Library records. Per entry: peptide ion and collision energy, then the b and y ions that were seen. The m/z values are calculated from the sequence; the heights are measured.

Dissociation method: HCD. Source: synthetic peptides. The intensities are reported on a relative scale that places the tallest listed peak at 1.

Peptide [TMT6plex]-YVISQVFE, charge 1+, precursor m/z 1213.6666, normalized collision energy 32
m/z 393.234 (I=0.610) b1
m/z 492.302 (I=1.000) b2
m/z 605.386 (I=0.590) b3
m/z 692.418 (I=0.440) b4
m/z 820.477 (I=0.670) b5
m/z 919.545 (I=0.480) b6
m/z 1066.613 (I=0.100) b7

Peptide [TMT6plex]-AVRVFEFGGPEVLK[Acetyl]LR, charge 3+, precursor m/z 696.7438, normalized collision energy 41
m/z 175.119 (I=0.680) y1
m/z 278.692 (I=0.290) b3(2+)
m/z 288.203 (I=0.160) y2
m/z 301.207 (I=0.220) b1
m/z 400.276 (I=0.190) b2
m/z 458.309 (I=0.210) y3
m/z 466.282 (I=0.140) b6(2+)
m/z 571.393 (I=0.300) y4
m/z 596.837 (I=0.350) b9(2+)
m/z 670.461 (I=0.370) y5
m/z 709.885 (I=1.000) b11(2+)
m/z 759.419 (I=0.310) b12(2+)
m/z 799.504 (I=0.190) y6
m/z 815.961 (I=0.120) b13(2+)
m/z 896.556 (I=0.230) y7
m/z 931.556 (I=0.090) b6
m/z 953.578 (I=0.160) y8
m/z 1010.599 (I=0.290) y9
m/z 1157.668 (I=0.280) y10
m/z 1433.779 (I=0.100) y12

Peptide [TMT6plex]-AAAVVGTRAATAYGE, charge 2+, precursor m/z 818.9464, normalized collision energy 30
m/z 148.060 (I=0.030) y1
m/z 205.082 (I=0.080) y2
m/z 301.207 (I=0.570) b1
m/z 368.145 (I=0.190) y3
m/z 372.244 (I=0.520) b2
m/z 439.182 (I=0.050) y4
m/z 443.282 (I=0.520) b3
m/z 478.298 (I=0.230) b8(2+)
m/z 513.817 (I=0.090) b9(2+)
m/z 540.230 (I=0.040) y5
m/z 542.350 (I=0.640) b4
m/z 549.335 (I=0.160) b10(2+)
m/z 599.859 (I=0.220) b11(2+)
m/z 635.377 (I=0.500) b12(2+)
m/z 641.418 (I=0.470) b5
m/z 682.304 (I=0.030) y7
m/z 698.440 (I=0.110) b6
m/z 716.909 (I=1.000) b13(2+)
m/z 745.420 (I=0.530) b14(2+)
m/z 799.488 (I=0.080) b7
m/z 838.405 (I=0.040) y8
m/z 939.453 (I=0.050) y9
m/z 955.589 (I=0.030) b8
m/z 996.474 (I=0.320) y10
m/z 1095.543 (I=0.370) y11
m/z 1194.611 (I=0.170) y12
m/z 1265.648 (I=0.230) y13
m/z 1269.748 (I=0.050) b12
m/z 1336.686 (I=0.230) y14

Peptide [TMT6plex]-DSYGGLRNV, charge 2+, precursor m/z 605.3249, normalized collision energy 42
m/z 118.086 (I=0.030) y1
m/z 232.129 (I=0.110) y2
m/z 345.197 (I=0.540) b1
m/z 388.230 (I=0.070) y3
m/z 432.229 (I=0.310) b2
m/z 433.230 (I=0.040) y8(2+)
m/z 489.764 (I=0.350) b7(2+)
m/z 501.314 (I=0.020) y4
m/z 546.785 (I=0.120) b8(2+)
m/z 558.336 (I=0.050) y5
m/z 595.292 (I=0.220) b3
m/z 615.357 (I=0.110) y6
m/z 652.314 (I=0.310) b4
m/z 709.335 (I=1.000) b5
m/z 778.421 (I=0.080) y7
m/z 822.419 (I=0.270) b6
m/z 865.453 (I=0.510) y8

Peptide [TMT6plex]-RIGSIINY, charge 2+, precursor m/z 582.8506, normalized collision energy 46
m/z 182.081 (I=0.250) y1
m/z 296.124 (I=0.070) y2
m/z 322.208 (I=1.000) b4(2+)
m/z 378.750 (I=0.220) b5(2+)
m/z 386.271 (I=0.300) b1
m/z 435.292 (I=0.090) b6(2+)
m/z 492.314 (I=0.060) b7(2+)
m/z 499.355 (I=0.040) b2
m/z 556.377 (I=0.130) b3
m/z 643.409 (I=0.810) b4
m/z 756.493 (I=0.390) b5
m/z 869.577 (I=0.050) b6
m/z 983.620 (I=0.030) b7

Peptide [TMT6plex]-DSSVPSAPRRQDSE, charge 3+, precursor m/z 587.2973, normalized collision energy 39
m/z 148.060 (I=0.088) y1
m/z 235.092 (I=0.062) y2
m/z 345.197 (I=0.175) b1
m/z 432.229 (I=0.138) b2
m/z 444.220 (I=0.062) y7(2+)
m/z 479.739 (I=0.038) y8(2+)
m/z 519.261 (I=1.000) b3
m/z 523.255 (I=0.013) y9(2+)
m/z 571.781 (I=0.138) y10(2+)
m/z 618.330 (I=0.712) b4
m/z 634.279 (I=0.050) y5
m/z 641.857 (I=0.025) b10(2+)
m/z 664.831 (I=0.025) y12(2+)
m/z 708.347 (I=0.263) y13(2+)
m/z 873.452 (I=0.025) b7
m/z 1142.555 (I=0.025) y10

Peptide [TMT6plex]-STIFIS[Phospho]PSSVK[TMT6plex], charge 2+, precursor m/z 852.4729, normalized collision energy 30
m/z 317.202 (I=0.120) b1
m/z 376.276 (I=0.410) y1
m/z 418.250 (I=0.200) b2
m/z 475.344 (I=0.100) y2
m/z 531.334 (I=0.350) b3
m/z 562.376 (I=0.100) y3
m/z 649.408 (I=0.050) y4
m/z 678.402 (I=0.310) b4
m/z 746.461 (I=1.000) y5
m/z 791.486 (I=0.230) b5
m/z 913.459 (I=0.070) y6
m/z 1026.543 (I=0.050) y7
m/z 1173.612 (I=0.060) y8

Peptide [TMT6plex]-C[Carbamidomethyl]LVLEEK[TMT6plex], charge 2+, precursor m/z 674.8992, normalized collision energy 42
m/z 376.276 (I=0.360) y1
m/z 390.201 (I=1.000) b1
m/z 503.285 (I=0.670) b2
m/z 505.318 (I=0.260) y2
m/z 602.353 (I=0.570) b3
m/z 634.361 (I=0.200) y3
m/z 715.437 (I=0.180) b4
m/z 747.445 (I=0.230) y4
m/z 844.480 (I=0.130) b5
m/z 846.513 (I=0.120) y5
m/z 959.597 (I=0.050) y6
m/z 973.523 (I=0.040) b6

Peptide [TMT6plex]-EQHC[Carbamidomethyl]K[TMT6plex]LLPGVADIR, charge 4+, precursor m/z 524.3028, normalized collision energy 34
m/z 175.119 (I=0.040) y1
m/z 288.203 (I=0.440) y2
m/z 312.669 (I=0.070) b3(2+)
m/z 359.213 (I=0.040) b1
m/z 364.208 (I=0.120) y7(2+)
m/z 381.211 (I=0.760) b5(3+)
m/z 392.684 (I=0.130) b4(2+)
m/z 403.230 (I=0.020) y3
m/z 418.906 (I=1.000) b6(3+)
m/z 456.600 (I=0.200) b7(3+)
m/z 474.267 (I=0.040) y4
m/z 487.271 (I=0.060) b2
m/z 507.959 (I=0.030) b9(3+)
m/z 571.313 (I=0.070) b5(2+)
m/z 573.336 (I=0.020) y5
m/z 603.003 (I=0.020) b12(3+)
m/z 624.330 (I=0.030) b3
m/z 627.855 (I=0.110) b6(2+)
m/z 630.357 (I=0.070) y6
m/z 655.922 (I=0.010) y10(2+)
m/z 684.397 (I=0.130) b7(2+)
m/z 727.410 (I=0.340) y7
m/z 735.937 (I=0.020) y11(2+)
m/z 840.494 (I=0.010) y8

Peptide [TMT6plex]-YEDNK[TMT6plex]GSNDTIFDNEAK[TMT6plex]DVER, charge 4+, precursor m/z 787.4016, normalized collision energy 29
m/z 175.119 (I=0.347) y1
m/z 304.162 (I=0.042) y2
m/z 393.234 (I=0.083) b1
m/z 403.230 (I=0.528) y3
m/z 473.780 (I=0.208) y6(2+)
m/z 518.257 (I=0.056) y4
m/z 522.276 (I=0.069) b2
m/z 538.301 (I=0.028) y7(2+)
m/z 554.806 (I=0.069) b5(2+)
m/z 583.316 (I=0.056) b6(2+)
m/z 595.322 (I=1.000) y8(2+)
m/z 626.832 (I=0.056) b7(2+)
m/z 637.303 (I=0.500) b3
m/z 652.836 (I=0.028) y9(2+)
m/z 683.854 (I=0.056) b8(2+)
m/z 726.370 (I=0.083) y10(2+)
m/z 741.367 (I=0.597) b9(2+)
m/z 791.891 (I=0.250) b10(2+)
m/z 833.436 (I=0.333) y12(2+)
m/z 837.434 (I=0.431) y18(3+)
m/z 848.433 (I=0.222) b11(2+)
m/z 875.777 (I=0.042) y19(3+)
m/z 877.116 (I=0.056) b17(3+)
m/z 890.949 (I=0.056) y13(2+)
m/z 915.459 (I=0.514) b18(3+)
m/z 918.791 (I=0.069) y20(3+)
m/z 921.967 (I=0.069) b12(2+)
m/z 947.971 (I=0.028) y14(2+)
m/z 948.482 (I=0.042) b19(3+)
m/z 979.481 (I=0.556) b13(2+)
m/z 991.487 (I=0.444) y15(2+)
m/z 1019.998 (I=0.111) y16(2+)
m/z 1036.502 (I=0.056) b14(2+)
m/z 1101.024 (I=0.083) b15(2+)
m/z 1189.637 (I=0.083) y8
m/z 1304.664 (I=0.042) y9
m/z 1451.733 (I=0.069) y10

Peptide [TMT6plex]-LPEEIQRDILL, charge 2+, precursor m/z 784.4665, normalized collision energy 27
m/z 245.186 (I=0.060) y2
m/z 343.254 (I=1.000) b1
m/z 548.322 (I=0.080) b7(2+)
m/z 569.350 (I=0.060) b3
m/z 605.835 (I=0.350) b8(2+)
m/z 613.343 (I=0.070) y10(2+)
m/z 662.377 (I=0.250) b9(2+)
m/z 698.392 (I=0.130) b4
m/z 718.919 (I=0.620) b10(2+)
m/z 811.476 (I=0.060) b5
m/z 870.541 (I=0.100) y7
m/z 999.583 (I=0.060) y8
m/z 1225.679 (I=0.850) y10

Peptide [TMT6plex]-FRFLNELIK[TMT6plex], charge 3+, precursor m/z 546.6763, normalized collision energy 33
m/z 267.173 (I=0.130) b2(2+)
m/z 376.276 (I=0.960) y1
m/z 454.271 (I=0.130) b5(2+)
m/z 489.360 (I=1.000) y2
m/z 518.792 (I=0.900) b6(2+)
m/z 575.335 (I=0.480) b7(2+)
m/z 602.444 (I=0.620) y3
m/z 631.395 (I=0.070) y8(2+)
m/z 631.877 (I=0.270) b8(2+)
m/z 731.486 (I=0.170) y4
m/z 793.492 (I=0.060) b4
m/z 845.529 (I=0.070) y5
m/z 1262.746 (I=0.070) b8

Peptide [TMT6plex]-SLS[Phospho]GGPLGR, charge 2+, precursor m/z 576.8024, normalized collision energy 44
m/z 175.119 (I=1.000) y1
m/z 232.140 (I=0.130) y2
m/z 250.153 (I=0.020) y5(2+)
m/z 317.202 (I=0.470) b1
m/z 345.224 (I=0.020) y3
m/z 430.286 (I=0.170) b2
m/z 442.277 (I=0.140) y4
m/z 499.299 (I=0.260) y5
m/z 556.320 (I=0.360) y6
m/z 711.328 (I=0.090) b5

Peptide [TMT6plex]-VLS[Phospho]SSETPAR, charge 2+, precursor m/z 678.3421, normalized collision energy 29
m/z 175.119 (I=0.650) y1
m/z 329.239 (I=0.810) b1
m/z 343.209 (I=0.530) y3
m/z 442.323 (I=0.390) b2
m/z 444.257 (I=1.000) y4
m/z 573.299 (I=0.120) y5
m/z 660.331 (I=0.260) y6
m/z 747.363 (I=0.490) y7
m/z 912.428 (I=0.150) b6
m/z 914.362 (I=0.050) y8
m/z 1013.475 (I=0.060) b7